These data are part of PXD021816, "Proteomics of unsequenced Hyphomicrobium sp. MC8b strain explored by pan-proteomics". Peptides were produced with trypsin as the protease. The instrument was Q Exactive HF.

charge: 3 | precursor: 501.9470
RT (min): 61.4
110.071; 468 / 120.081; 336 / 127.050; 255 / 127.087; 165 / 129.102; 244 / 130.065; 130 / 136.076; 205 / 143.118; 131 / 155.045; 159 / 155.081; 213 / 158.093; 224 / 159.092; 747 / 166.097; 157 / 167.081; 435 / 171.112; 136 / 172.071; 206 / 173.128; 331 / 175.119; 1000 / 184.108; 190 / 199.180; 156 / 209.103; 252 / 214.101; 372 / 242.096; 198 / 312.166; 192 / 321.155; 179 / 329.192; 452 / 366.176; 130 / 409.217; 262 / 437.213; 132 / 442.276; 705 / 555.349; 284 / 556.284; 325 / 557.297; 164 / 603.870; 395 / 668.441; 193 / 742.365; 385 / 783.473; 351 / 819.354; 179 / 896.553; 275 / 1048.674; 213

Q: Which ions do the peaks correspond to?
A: Imm-H (110.071) | b2-NH3 (155.045) | y1-NH3 (158.093) | b2 (172.071) | y1 (175.119) | y3-NH3 (312.166) | y3 (329.192) | int HID (366.176) | int EVAH (437.213) | y4 (442.276) | y6 (668.441) | y7 (783.473) | b8-NH3 (819.354) | y8 (896.553)

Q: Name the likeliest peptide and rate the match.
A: GNEVAHIDLIIGPR
Confidence: 99%
Runners-up: none